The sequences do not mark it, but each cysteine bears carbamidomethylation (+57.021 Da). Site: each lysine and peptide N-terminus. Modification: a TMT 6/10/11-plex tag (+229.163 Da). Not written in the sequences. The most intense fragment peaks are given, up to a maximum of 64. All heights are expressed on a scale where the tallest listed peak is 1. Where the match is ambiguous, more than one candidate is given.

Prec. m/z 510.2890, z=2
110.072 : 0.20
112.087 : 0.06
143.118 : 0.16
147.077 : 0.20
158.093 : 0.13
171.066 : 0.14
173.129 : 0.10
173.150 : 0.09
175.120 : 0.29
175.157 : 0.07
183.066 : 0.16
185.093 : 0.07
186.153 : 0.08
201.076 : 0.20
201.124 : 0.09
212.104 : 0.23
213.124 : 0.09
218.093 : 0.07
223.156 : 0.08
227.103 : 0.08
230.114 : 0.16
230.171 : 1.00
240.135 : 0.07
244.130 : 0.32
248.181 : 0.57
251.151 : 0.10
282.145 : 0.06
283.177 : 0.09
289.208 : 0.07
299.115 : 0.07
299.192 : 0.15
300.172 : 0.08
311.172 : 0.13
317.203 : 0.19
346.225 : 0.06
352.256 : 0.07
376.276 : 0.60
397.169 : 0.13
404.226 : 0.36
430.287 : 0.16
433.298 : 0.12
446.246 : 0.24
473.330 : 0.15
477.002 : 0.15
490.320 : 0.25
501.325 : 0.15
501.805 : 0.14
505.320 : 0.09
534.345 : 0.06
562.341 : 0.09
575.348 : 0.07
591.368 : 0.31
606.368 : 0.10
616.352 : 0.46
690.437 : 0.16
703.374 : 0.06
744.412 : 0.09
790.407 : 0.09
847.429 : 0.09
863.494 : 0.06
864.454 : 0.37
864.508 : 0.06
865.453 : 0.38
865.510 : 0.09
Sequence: SLAN(deam)QTR - secure, 99%
Modified residues: deamidation on N4; Elemental formula: C39[13C]4H75N12[15N]O15; Mass error: +2.4 ppm; Source protein: Palmitoyltransferase ZDHHC5 (Zdhhc5, Q8VDZ4); Taxon: Mus musculus; Order not fixed by the main ion series: none
Fragment ions:
m/z 175.120: y1
m/z 404.226: y3
m/z 703.374: y6
m/z 317.203: b1
m/z 430.287: b2
m/z 501.325: b3
m/z 616.352: b4
m/z 744.412: b5
m/z 158.093: y1-NH3
m/z 289.208: a1
m/z 473.330: a3
m/z 112.087: Imm-R-NH3
m/z 230.171: tag ion

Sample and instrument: Origin (species): Mus musculus. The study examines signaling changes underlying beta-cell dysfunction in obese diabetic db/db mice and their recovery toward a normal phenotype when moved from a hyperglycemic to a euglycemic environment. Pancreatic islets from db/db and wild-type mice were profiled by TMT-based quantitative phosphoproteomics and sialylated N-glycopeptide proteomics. Conditions of this sample: strain: C57BL/6J; material: pancreatic islets.